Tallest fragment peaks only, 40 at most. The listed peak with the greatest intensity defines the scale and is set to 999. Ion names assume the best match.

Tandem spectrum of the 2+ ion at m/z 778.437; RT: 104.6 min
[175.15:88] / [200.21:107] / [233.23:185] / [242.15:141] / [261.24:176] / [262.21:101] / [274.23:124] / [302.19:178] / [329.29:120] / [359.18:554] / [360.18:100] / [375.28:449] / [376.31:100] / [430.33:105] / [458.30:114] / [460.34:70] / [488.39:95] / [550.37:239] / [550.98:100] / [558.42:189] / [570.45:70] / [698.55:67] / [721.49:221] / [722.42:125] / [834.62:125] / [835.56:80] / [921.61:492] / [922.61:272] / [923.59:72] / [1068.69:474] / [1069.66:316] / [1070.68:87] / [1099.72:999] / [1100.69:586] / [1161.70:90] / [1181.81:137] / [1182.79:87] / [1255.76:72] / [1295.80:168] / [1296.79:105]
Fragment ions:
y1 175.15
a2 233.23
b2 261.24
y2 274.23
b3 375.28
b3 13C 376.31
a4 460.34
b4 488.39
y5 558.42
y6 721.49
y7 834.62
b7 835.56
y8 921.61
y8 13C 922.61
y9 1068.69
y9 13C 1069.66
y10 1181.81
y10 13C 1182.79
y11 1295.80
y11 13C 1296.79
Best candidate: LFNLFSLYGNIVR (0.99)
Modified residues: none
Formula: C75H114N18O18
Share of listed intensity explained: 50%
Cleavages seen: 9 of 12
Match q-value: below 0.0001
Observed mass: 1554.859 Da

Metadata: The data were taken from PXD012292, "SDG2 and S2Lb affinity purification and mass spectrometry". Organism(s): Arabidopsis thaliana. Sample details: material: seedlings; time: 10 days old. Proteolytic enzyme: trypsin. Spectra from Orbitrap Fusion. Low-resolution MS/MS; allow 0.5 m/z on fragment masses.